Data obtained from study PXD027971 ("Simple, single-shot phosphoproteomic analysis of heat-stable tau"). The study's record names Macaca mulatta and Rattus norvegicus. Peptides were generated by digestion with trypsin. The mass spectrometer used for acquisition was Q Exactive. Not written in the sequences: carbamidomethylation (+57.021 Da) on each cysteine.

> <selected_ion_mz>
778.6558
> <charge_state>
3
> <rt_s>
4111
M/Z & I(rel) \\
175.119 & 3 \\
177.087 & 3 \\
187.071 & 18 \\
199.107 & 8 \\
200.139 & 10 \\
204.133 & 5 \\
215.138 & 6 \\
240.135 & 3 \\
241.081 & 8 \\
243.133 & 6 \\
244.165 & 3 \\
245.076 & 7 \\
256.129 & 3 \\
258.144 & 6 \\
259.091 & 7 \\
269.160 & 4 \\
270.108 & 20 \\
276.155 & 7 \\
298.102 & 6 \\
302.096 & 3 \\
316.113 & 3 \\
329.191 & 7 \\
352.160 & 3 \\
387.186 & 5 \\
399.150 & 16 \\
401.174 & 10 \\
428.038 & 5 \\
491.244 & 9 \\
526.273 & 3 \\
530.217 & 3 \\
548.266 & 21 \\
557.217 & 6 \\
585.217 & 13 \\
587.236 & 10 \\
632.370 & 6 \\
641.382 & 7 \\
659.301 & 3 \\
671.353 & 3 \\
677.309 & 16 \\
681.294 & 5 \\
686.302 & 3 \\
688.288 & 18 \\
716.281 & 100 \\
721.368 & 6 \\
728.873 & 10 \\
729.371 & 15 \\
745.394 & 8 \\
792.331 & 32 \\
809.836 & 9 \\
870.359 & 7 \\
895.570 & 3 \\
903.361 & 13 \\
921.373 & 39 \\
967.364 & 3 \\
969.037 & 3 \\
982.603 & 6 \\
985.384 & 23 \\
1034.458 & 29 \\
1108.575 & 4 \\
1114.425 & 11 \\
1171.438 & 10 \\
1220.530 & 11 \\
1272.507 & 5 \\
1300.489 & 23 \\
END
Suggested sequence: REDEGEPGDEGQ[+0.9840]LEDEGSQEK (prob. 98%)
Modified residues: deamidation on Q12 | Chemical formula: C91H140N26O46 | Matched intensity: 76% | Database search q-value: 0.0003 | Neutral mass: 2332.946 Da
Fragment matches: b6 = 716.281, y8 = 921.373, y7 = 792.331, y9 = 1034.458, b12 = 1300.489, b9 = 985.384, y5 = 548.266, int. PGD = 270.108, int. EG = 187.071, a6 = 688.288, y6 = 677.309, int. EPGD = 399.150, int. PGDEGQ[+0.9840] = 585.217, y8-H2O = 903.361, b10 = 1114.425, y11 = 1220.530, b11 = 1171.438, b5 = 587.236, b3 = 401.174, y4 = 491.244, y15^2 = 809.836, y2 = 276.155, b8 = 870.359, int. ED = 245.076, int. EGE-H2O = 298.102, int. Q[+0.9840]L-CO = 215.138, y2-H2O = 258.144, int. Q[+0.9840]L = 243.133, y3-NH3 = 387.186, int. DEG = 302.096, y6-H2O = 659.301, b4 = 530.217, int. EGE = 316.113, b9-H2O = 967.364